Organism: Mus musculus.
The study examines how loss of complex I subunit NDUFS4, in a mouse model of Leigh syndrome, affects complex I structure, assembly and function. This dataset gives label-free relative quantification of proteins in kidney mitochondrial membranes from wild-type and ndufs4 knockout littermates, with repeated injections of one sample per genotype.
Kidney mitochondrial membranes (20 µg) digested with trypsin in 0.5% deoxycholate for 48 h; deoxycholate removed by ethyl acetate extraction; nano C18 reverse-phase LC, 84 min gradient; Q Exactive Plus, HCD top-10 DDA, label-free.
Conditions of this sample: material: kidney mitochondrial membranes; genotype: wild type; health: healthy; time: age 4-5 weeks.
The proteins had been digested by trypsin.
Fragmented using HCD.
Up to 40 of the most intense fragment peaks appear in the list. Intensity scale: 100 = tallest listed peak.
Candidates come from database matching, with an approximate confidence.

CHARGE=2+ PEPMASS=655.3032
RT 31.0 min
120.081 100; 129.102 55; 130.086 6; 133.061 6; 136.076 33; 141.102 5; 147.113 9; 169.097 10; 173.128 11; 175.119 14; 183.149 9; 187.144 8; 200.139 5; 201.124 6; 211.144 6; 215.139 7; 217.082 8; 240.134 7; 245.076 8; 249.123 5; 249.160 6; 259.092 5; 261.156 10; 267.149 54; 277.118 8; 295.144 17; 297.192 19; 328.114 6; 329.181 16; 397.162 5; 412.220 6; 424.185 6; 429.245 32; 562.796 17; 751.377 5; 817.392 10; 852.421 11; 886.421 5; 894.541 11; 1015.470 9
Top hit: FFEEVNDPAKN, probability 0.90
Modified residues: none
Monoisotopic mass: 1308.5986 Da
Precursor mass error: -5.2 ppm
Matched intensity: 52%
Species: Mus musculus
Termini: one end was not made by the enzyme
Ion assignments: 120.081 (F immonium), 133.061 (y1), 141.102 (int. PA-CO), 169.097 (int. PA), 200.139 (int. AK), 249.123 (int. FE-CO), 259.092 (int. EE), 261.156 (y2), 267.149 (a2), 277.118 (int. FE), 295.144 (b2), 297.192 (int. PAK), 412.220 (y4-NH3), 424.185 (b3), 429.245 (y4), 886.421 (y8), 1015.470 (y9)